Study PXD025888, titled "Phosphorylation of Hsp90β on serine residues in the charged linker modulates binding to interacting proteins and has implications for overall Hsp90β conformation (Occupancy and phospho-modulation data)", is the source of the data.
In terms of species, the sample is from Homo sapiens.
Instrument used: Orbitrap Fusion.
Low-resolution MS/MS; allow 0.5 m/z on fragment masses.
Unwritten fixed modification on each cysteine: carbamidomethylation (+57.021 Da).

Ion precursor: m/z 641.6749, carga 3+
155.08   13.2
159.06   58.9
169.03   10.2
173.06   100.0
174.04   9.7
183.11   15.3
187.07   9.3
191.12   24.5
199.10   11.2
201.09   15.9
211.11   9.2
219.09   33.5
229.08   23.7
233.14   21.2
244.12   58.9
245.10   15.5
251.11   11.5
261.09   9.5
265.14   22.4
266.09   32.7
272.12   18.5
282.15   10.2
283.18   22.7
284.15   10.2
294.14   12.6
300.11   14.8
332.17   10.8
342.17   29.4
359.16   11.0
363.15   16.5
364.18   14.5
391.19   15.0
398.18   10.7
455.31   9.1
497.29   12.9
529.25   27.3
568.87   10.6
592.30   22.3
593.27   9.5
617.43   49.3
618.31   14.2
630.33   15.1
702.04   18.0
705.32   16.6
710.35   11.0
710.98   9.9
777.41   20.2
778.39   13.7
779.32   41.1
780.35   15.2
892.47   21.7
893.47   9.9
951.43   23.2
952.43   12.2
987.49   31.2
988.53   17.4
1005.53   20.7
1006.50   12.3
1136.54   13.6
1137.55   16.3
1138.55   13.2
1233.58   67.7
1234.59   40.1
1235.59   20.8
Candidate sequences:
  TAAFIWPMLIHIMDQK(+8.01) [99%]
Formula: C84[13C]6H139N19[15N]2O21S2; Calculated monoisotopic mass: 1922.0038 Da; Error: -0.5 ppm; Measured neutral mass: 1922.003 Da
Peak identities: 155.08 [y1] | 283.18 [y2] | 398.18 [y3] | 529.25 [y4] | 779.32 [y6] | 892.47 [y7] | 1005.53 [y8] | 1136.54 [y9] | 568.87 [y9(2+)] | 1233.58 [y10] | 617.43 [y10(2+)] | 710.35 [y11(2+)] | 173.06 [b2] | 244.12 [b3] | 391.19 [b4] | 363.15 [a4] | 265.14 [y2-H2O or y4(2+)] | 159.06 [imm. W] | 780.35 [y6 isotope] | 893.47 [y7 isotope] | 1006.50 [y8 isotope] | 1234.59 [y10 isotope]